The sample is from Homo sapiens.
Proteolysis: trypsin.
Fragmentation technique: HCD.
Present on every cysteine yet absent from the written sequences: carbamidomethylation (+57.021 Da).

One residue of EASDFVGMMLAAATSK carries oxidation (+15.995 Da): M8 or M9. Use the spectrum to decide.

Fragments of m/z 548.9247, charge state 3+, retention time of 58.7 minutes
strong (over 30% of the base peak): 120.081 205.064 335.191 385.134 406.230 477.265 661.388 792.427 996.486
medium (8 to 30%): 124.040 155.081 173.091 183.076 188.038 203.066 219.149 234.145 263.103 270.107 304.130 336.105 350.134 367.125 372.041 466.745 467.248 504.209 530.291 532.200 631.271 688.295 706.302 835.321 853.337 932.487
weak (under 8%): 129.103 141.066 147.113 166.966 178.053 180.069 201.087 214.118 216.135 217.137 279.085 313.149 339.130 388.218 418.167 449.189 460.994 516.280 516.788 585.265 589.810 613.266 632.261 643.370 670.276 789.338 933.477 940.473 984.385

The site is M8, and the peptide is written EASDFVGM[Oxidation]MLAAATSK. Checked against y8 at 792.427 and b8 at 853.337: M8 fits, no fit for M9.

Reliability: very high, 98%
Fragment assignments:
ion	m/z
y1 +K	147.113
y2 +S	234.145
y3 +T	335.191
y4 +A	406.230
y5 +A	477.265
y7 +LA	661.388
y8 +M	792.427
y10 +GM[Oxidation]	996.486
b2 +EA	201.087
b7	706.302
b8 +M[Oxidation]	853.337
b9 +M	984.385
y1-H2O	129.103
y2-H2O	216.135
y4-H2O	388.218
y6-H2O	530.291
y7-H2O	643.370
y10-CH4SO	932.487
b2-H2O	183.076
b3-H2O	270.107
b4-H2O	385.134
b5-H2O	532.200
b6-H2O	631.271
b7-H2O	688.295
b8-CH4SO	789.338
b8-H2O	835.321
a2	173.091
internal-SD	203.066
internal-GM[Oxidation]	205.064
internal-AAA	214.118
internal-DF	263.103
internal-M[Oxidation]M	279.085
internal-VGM[Oxidation]	304.130
internal-GM[Oxidation]M	336.105
internal-SDF	350.134
internal-GM[Oxidation]ML	449.189
imm. F	120.081